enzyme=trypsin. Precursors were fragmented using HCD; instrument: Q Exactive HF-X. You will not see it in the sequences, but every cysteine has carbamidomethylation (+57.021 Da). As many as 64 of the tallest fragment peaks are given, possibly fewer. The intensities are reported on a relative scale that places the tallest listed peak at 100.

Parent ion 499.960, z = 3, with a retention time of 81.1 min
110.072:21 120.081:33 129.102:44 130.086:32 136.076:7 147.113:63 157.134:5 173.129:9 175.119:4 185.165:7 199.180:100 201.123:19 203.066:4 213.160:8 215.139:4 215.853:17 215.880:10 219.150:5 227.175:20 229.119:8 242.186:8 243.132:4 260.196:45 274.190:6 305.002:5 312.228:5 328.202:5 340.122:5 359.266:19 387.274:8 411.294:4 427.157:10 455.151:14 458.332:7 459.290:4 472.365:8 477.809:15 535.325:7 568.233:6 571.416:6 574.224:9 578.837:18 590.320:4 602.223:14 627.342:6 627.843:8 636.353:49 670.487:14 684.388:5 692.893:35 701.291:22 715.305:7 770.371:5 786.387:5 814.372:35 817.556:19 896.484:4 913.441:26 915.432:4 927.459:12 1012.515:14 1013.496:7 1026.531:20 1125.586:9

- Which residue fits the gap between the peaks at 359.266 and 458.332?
  Delta = 99.066; match: valine (V) (residue mass 99.068).

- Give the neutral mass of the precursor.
  Take the m/z, subtract 1.00728, multiply what remains by 3, and you get 1496.858 Da.

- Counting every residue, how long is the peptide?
  13 residues long.

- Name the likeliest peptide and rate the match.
  LLDSDHFVIVVLK (confidence 0.99)

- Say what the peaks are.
  110.072 immonium H; 120.081 immonium F; 129.102 y1-H2O; 130.086 y1-NH3; 147.113 y1; 185.165 int VI-CO; 199.180 a2; 201.123 int LD-CO; 203.066 int DS; 213.160 int VI; 227.175 b2; 229.119 int LD; 242.186 y2-H2O; 260.196 y2; 312.228 int VIV; 340.122 int SDH; 359.266 y3; 411.294 int VIVV; 455.151 int DSDH; 458.332 y4; 477.809 y8^2+; 535.325 y9^2+; 571.416 y5; 578.837 y10^2+; 627.342 y11-H2O^2+; 627.843 y11-NH3^2+; 636.353 y11^2+; 670.487 y6; 684.388 y12-NH3^2+; 692.893 y12^2+; 817.556 y7; 927.459 b8

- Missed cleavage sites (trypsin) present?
  Missed sites: 0.

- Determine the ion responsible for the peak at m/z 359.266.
  m/z 359.266 is assigned as y3, that is, the last 3 residues (VLK), charge 1+.

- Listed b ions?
  b2 and b8.

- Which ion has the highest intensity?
  The ion observed at m/z 199.180 is a2. It represents the first 2 residues (LL), charge 1+, minus CO.